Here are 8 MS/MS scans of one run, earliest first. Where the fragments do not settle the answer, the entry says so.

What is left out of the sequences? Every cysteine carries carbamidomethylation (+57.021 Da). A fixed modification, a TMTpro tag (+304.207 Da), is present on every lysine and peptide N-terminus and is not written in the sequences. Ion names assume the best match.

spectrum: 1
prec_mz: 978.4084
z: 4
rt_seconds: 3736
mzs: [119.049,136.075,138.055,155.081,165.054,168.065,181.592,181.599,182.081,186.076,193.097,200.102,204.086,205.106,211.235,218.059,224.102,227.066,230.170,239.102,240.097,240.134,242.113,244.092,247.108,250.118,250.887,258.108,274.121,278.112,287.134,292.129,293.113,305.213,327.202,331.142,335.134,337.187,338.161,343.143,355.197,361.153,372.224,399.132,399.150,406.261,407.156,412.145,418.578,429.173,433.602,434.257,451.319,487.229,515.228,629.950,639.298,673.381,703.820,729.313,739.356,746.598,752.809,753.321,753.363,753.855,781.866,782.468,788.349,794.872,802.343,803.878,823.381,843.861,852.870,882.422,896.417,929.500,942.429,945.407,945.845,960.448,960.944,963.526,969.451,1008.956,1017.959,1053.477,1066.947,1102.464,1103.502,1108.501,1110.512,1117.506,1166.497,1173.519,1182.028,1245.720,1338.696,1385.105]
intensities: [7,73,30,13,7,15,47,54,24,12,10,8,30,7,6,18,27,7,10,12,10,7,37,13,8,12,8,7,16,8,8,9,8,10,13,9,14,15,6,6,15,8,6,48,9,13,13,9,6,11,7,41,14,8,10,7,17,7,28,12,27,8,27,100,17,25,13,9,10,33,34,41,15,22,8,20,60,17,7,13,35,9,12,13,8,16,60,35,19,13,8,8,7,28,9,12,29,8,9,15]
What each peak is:
136.075  Y immonium
155.081  int. PG
182.081  y1
200.102  int. AQ
218.059  int. CG
224.102  int. PGS-H2O
239.102  y2
240.097  int. QE-H2O
242.113  int. PGS
244.092  int. QD
250.118  int. NY-CO
258.108  int. QE
274.121  int. LC
278.112  int. NY
287.134  int. TGQ
292.129  int. YQ
293.113  int. EY
305.213  cleaved tag
331.142  int. LCG
343.143  int. SLC-H2O
355.197  int. PGSL
361.153  int. SLC
399.132  y3
406.261  a1
407.156  int. YEN
429.173  int. GQQD
434.257  b1
515.228  int. PGSLC
639.298  b9-H3PO4(2+)
703.820  b10-H3PO4(2+)
752.809  b10(2+)
753.321  y7
802.343  b11(2+)
803.878  b12-H3PO4(2+)
843.861  b12-H2O(2+)
852.870  b12(2+)
896.417  b14-H3PO4(2+)
945.407  b14(2+)
960.448  b15-H3PO4(2+)
960.944  b15-H3PO4(2+)+i
1017.959  b16-H3PO4(2+)
1053.477  b17-H3PO4(2+)
1066.947  b16(2+)
1102.464  b17(2+)
1117.506  b18-H3PO4(2+)
1166.497  b18(2+)
1182.028  b19-H3PO4(2+)
1385.105  b22-H3PO4(2+)
Putative peptide: EGS(ph)SEEESREVTGQQDAQEYENYQPGSLCGY, probability 0.65; or EGSS(ph)EEESREVTGQQDAQEYENYQPGSLCGY, probability 0.30
The site of the modification is ambiguous.

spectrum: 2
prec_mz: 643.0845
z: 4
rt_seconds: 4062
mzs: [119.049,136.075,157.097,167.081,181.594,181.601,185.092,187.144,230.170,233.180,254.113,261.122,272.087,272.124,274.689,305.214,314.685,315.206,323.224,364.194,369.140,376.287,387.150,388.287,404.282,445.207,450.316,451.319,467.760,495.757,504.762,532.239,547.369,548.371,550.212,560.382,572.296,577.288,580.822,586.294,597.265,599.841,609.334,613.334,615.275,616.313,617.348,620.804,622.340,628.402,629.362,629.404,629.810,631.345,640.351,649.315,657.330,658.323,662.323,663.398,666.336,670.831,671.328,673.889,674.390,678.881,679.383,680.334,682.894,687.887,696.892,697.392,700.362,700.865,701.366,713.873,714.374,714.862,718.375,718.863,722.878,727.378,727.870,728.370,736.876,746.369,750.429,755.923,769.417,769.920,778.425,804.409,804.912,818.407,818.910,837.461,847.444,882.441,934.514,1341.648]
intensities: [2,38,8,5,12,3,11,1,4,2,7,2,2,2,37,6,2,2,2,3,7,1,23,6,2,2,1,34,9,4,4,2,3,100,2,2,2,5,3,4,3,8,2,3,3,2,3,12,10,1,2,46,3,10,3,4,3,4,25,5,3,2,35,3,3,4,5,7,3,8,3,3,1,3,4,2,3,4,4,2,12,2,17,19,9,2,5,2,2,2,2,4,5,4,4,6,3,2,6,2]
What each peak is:
136.075  Y immonium
157.097  int. PS-CO
167.081  int. PS-H2O
185.092  int. PS
254.113  int. PSS-H2O
261.122  int. YP
272.124  int. PSS
274.689  y2(2+)
305.214  cleaved tag
315.206  b3-H3PO4(2+)
364.194  b3(2+)
376.287  a1
387.150  int. PSSD
404.282  b1
445.207  int. PPSY
451.319  y1
467.760  y6(2+)
495.757  b6-H2O(2+)
504.762  b6(2+)
532.239  int. PPSYS
548.371  y2
560.382  b2
577.288  b7-H2O(2+)
580.822  b8-H3PO4(2+)
586.294  b7(2+)
620.804  b8-H2O(2+)
629.404  b3-H3PO4
629.810  b8(2+)
631.345  b9-H3PO4(2+)
649.315  int. PSYSTL
663.398  y3
671.328  b9-H2O(2+)
680.334  b9(2+)
687.887  b10-H3PO4(2+)
727.378  b3
727.870  b10-H2O(2+)
728.370  b10-H2O(2+)+i
736.876  b10(2+)
750.429  y4
769.417  b11-H3PO4(2+)
769.920  b11-H3PO4(2+)+i
818.407  b11(2+)
818.910  b11(2+)+i
837.461  y5
934.514  y6
1341.648  b9-H2O
Putative peptide: VRS(ph)PPSYSTLYPSSDPK, probability 0.99
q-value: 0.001

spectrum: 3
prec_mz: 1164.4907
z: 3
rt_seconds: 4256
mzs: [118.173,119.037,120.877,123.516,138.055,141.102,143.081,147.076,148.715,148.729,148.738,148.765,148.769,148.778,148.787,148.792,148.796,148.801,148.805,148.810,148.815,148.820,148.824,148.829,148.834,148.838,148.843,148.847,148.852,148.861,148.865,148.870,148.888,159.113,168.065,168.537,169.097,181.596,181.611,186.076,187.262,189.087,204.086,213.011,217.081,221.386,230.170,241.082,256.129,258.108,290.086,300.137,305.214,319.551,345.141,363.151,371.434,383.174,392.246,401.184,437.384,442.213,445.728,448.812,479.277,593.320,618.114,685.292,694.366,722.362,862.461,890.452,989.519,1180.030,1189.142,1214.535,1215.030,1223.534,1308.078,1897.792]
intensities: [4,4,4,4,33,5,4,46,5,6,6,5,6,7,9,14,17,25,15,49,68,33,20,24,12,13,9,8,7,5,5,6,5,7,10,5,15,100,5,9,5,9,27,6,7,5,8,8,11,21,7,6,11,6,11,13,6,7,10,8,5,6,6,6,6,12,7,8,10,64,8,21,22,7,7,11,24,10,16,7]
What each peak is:
147.076  y1
258.108  y2-H2O
300.137  int. PAM
305.214  cleaved tag
345.141  y3-H2O
363.151  y3
392.246  b1
401.184  int. PAMT
479.277  b2
593.320  b3
694.366  a4
722.362  b4
862.461  a6
890.452  b6
989.519  b7
Putative peptide: SSNEPAVFSEDDEERESYS(ph)PAMTSVSEQ, probability 0.55; or SSNEPAVFS(ph)EDDEERESYSPAMTSVSEQ, probability 0.15; or SSNEPAVFSEDDEERESY(ph)SPAMTSVSEQ, probability 0.05; or SSNEPAVFSEDDEERES(ph)YSPAMTSVSEQ, probability 0.05; or another sequence or form, probability 0.20
The site of the modification is ambiguous.

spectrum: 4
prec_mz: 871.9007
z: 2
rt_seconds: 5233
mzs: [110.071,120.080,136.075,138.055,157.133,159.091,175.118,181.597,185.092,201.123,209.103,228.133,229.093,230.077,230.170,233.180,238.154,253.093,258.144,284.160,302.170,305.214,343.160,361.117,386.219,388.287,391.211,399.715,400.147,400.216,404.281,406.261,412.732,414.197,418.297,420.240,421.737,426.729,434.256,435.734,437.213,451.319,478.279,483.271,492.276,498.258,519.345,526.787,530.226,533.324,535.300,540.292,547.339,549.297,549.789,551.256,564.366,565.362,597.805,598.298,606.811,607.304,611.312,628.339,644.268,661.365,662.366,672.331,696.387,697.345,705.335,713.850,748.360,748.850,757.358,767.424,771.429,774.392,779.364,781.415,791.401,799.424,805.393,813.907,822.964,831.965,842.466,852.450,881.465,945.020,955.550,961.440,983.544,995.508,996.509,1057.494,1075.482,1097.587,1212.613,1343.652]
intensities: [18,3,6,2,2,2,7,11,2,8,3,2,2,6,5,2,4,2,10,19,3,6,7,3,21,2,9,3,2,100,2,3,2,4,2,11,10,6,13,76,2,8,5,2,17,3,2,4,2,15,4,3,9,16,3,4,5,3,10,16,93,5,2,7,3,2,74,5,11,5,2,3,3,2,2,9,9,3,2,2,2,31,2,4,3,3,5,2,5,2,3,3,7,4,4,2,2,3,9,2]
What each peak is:
110.071  H immonium
201.123  y2-H2O
209.103  int. HA
228.133  int. LN
230.077  int. ND
253.093  int. DH
302.170  y3-H3PO4
305.214  cleaved tag
343.160  int. LND
361.117  int. NDM
400.147  y3
406.261  a1
414.197  int. ALND
434.256  b1
437.213  int. LDHA
483.271  b6-H2O(2+)
492.276  b6(2+)
519.345  a2
540.292  b7-H2O(2+)
547.339  b2
549.297  b7(2+)
597.805  b8-H2O(2+)
598.298  b8-NH3(2+)
606.811  b8(2+)
662.366  b3
672.331  b9(2+)
713.850  b10-H3PO4(2+)
757.358  b11-H3PO4(2+)
771.429  a4
781.415  b4-H2O
799.424  b4
852.450  b5-H2O
955.550  a6
983.544  b6
1097.587  b7
1212.613  b8
1343.652  b9
Putative peptide: ELDHALNDMT(ph)SI, probability 0.80; or ELDHALNDMTS(ph)I, probability 0.20
The site of the modification is ambiguous.

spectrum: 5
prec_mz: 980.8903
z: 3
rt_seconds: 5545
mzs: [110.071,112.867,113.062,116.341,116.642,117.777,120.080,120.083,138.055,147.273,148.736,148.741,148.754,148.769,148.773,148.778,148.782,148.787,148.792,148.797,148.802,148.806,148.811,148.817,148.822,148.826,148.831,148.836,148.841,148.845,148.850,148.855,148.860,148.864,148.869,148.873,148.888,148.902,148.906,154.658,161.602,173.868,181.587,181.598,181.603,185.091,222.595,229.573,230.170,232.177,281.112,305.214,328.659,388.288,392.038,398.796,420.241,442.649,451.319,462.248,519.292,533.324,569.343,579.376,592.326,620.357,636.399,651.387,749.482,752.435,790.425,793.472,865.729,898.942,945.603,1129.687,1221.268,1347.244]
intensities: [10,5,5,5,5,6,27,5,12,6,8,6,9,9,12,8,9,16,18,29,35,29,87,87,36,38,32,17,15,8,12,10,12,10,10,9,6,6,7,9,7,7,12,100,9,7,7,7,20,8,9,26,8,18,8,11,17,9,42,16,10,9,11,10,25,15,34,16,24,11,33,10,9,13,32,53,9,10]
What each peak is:
305.214  cleaved tag
420.241  b1
451.319  y1
533.324  b2
579.376  y2
620.357  b3
636.399  y3
749.482  y4
752.435  b9-H3PO4(2+)
790.425  b5-H3PO4
945.603  y6
1129.687  y8
Putative peptide: DLSTS(ph)PKPSPIPSPVLGQK, probability 0.55; or DLSTSPKPS(ph)PIPSPVLGQK, probability 0.25; or DLST(ph)SPKPSPIPSPVLGQK, probability 0.15
The site of the modification is ambiguous.

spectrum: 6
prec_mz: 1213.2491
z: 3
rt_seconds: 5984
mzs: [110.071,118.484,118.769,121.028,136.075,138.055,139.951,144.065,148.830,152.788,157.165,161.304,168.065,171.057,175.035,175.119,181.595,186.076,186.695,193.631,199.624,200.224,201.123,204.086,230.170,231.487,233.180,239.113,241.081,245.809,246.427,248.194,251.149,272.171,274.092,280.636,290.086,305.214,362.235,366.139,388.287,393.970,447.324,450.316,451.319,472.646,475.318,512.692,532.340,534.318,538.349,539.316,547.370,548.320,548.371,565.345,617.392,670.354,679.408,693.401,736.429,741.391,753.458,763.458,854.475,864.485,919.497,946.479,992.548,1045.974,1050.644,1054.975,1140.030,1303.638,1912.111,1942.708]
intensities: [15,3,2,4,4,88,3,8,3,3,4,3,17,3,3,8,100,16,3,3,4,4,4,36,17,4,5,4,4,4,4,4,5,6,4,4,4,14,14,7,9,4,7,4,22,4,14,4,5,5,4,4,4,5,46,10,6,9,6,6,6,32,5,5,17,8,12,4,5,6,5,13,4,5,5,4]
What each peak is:
110.071  H immonium
175.119  y1
272.171  y2
305.214  cleaved tag
539.316  b2
548.320  y5-NH3
565.345  y5
670.354  b3
693.401  y6
741.391  b4
854.475  b5
919.497  y8
Putative peptide: FSMAIPSHEDSGSGEPTGSPFLT(ph)PEQPPVPR selected as M+2, probability 0.50; or FSMAIPSHEDSGSGEPTGS(ph)PFLTPEQPPVPR selected as M+2, probability 0.25; or FSMAIPS(ph)HEDSGSGEPTGSPFLTPEQPPVPR selected as M+2, probability 0.05; or another sequence or form, probability 0.20
The site of the modification is ambiguous.

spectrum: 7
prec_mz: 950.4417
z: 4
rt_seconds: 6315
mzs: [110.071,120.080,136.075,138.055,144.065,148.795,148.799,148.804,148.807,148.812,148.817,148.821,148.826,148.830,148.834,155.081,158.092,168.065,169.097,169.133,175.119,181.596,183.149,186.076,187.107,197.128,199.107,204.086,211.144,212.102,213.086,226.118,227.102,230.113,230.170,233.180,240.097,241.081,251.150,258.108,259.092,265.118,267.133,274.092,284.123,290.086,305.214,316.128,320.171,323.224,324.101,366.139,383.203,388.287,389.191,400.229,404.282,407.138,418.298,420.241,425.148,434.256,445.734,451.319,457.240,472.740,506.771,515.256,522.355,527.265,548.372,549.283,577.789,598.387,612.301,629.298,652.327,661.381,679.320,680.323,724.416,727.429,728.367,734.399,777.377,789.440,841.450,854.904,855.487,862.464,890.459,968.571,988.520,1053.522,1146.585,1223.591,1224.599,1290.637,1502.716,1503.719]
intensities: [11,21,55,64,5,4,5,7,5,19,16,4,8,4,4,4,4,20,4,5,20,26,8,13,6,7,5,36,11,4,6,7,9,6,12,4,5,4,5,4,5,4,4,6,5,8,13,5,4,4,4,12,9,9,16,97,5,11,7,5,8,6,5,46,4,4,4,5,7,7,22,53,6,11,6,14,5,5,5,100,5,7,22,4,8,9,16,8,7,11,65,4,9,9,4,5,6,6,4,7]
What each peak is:
110.071  H immonium
120.080  F immonium
136.075  Y immonium
158.092  y1-NH3
169.097  int. SV-H2O
175.119  y1
183.149  int. PL-CO
187.107  int. SV
211.144  int. PL
213.086  int. PD
226.118  int. PQ
251.150  int. IH
265.118  int. YT
305.214  cleaved tag
324.101  int. CY
383.203  y3-NH3
400.229  y3
407.138  int. CYT-H2O
425.148  int. CYT
434.256  b1
515.256  y4
549.283  b2
629.298  y5
652.327  a3
680.323  b3
728.367  y6
777.377  b4
841.450  y7
854.904  y16-H3PO4(2+)
862.464  a5
890.459  b5
988.520  y8
1053.522  b6
1146.585  y10
1223.591  b8-H2O
1224.599  b8-H2O+i
1290.637  y12
1502.716  y14
1503.719  y14+i
Putative peptide: EDMPLYTSVCYTIIHS(ph)PDGSGTFIVNDPQR selected as M+2, probability 0.65; or EDMPLYTS(ph)VCYTIIHSPDGSGTFIVNDPQR selected as M+2, probability 0.20; or EDMPLYTSVCY(ph)TIIHSPDGSGTFIVNDPQR selected as M+2, probability 0.10
The site of the modification is ambiguous.

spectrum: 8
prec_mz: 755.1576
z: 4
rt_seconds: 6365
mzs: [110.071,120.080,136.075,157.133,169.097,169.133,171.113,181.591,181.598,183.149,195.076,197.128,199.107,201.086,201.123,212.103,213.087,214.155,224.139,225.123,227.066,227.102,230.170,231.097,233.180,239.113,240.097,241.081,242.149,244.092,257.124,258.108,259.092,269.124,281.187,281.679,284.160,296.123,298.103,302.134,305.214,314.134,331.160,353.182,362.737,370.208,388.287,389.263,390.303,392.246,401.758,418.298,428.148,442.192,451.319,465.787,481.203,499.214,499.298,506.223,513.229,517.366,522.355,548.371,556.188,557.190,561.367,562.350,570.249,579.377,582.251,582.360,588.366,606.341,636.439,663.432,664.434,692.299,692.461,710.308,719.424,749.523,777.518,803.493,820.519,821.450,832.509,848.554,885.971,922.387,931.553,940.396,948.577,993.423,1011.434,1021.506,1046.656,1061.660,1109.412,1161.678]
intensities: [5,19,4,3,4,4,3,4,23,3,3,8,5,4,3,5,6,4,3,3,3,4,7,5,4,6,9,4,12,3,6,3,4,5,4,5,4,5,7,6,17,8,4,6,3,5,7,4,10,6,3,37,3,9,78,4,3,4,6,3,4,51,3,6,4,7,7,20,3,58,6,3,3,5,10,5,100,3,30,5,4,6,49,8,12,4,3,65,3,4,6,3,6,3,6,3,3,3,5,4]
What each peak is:
120.080  F immonium
169.097  int. AP
171.113  int. PT-CO
199.107  int. PT
201.086  int. EA
213.087  int. TE-H2O
214.155  int. LQ-CO
231.097  int. TE
242.149  int. LQ
244.092  int. DQ
257.124  int. QQ
281.679  y2-NH3(2+)
296.123  int. PTD-H2O
302.134  int. TEA
305.214  cleaved tag
314.134  int. PTD
370.208  int. LQQ
390.303  a1
418.298  b1
442.192  int. PTDQ
451.319  y1
499.214  int. PTDQG
517.366  b2
561.367  y2-H2O
562.350  y2-NH3
579.377  y2
636.439  a3
664.434  b3
692.461  y3
749.523  a4
777.518  b4
803.493  y4-NH3
820.519  y4
848.554  b5
931.553  y5-NH3
948.577  y5
1046.656  b7
1061.660  y6
1161.678  b8
Putative peptide: IVFIAPTDQGT(ph)QTEALQQLQK, probability 0.50; or IVFIAPTDQGTQT(ph)EALQQLQK, probability 0.50
The site of the modification is ambiguous.

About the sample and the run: The sample was taken from Mus musculus. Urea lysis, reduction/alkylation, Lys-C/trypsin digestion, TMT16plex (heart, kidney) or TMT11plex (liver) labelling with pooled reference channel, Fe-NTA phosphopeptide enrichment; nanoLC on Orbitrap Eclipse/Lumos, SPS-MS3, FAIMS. Recorded for this sample: strain: Collaborative Cross strains (mixed in multiplex); material: heart; treatment: fasted 6 hours; extract: Fe-NTA phosphopeptide enrichment; multiplexed samples: male and female mice of 58 Collaborative Cross strains plus pooled reference. The peptides come from proteins digested with trypsin. How were the ions fragmented? By HCD.